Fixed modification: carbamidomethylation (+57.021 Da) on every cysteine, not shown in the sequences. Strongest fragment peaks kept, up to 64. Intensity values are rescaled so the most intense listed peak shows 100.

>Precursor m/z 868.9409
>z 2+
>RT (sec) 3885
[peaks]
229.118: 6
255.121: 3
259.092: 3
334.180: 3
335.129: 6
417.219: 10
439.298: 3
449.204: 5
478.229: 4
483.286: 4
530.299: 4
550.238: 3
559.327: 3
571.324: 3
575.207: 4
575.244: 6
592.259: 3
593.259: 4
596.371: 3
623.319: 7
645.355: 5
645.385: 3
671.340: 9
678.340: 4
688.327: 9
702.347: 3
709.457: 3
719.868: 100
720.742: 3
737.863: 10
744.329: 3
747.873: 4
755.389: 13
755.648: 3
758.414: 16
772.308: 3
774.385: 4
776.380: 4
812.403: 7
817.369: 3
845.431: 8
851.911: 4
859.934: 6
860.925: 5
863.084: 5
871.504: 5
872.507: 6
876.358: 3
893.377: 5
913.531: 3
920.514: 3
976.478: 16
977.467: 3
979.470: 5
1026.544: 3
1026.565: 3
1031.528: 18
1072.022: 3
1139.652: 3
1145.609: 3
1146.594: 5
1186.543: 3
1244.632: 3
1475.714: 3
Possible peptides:
#1 VYADGSICLDILQNR [99%]
PTMs: only the fixed ones
Elemental formula: C74H121N21O25S
Monoisotopic mass: 1735.8563 Da
Share of listed intensity explained: 25%
Precursor neutral mass: 1735.867 Da
Termini: one end was not made by the enzyme
Marked peaks: 1031.528 -> y8, 758.414 -> y6, 417.219 -> y3, 737.863 -> y13++, 688.327 -> b7-H2O, 859.934 -> p-H2O++, 575.244 -> b6-H2O, 979.470 -> b9, 449.204 -> b4, 871.504 -> y7, 593.259 -> b6, 530.299 -> y4, 702.347 -> y12++, 334.180 -> b3

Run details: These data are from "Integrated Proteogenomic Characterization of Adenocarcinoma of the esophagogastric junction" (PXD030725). The sample derives from Homo sapiens. Recorded for this sample: material: esophagogastric junction tissue. The proteins had been digested by trypsin. Acquired on autoflex.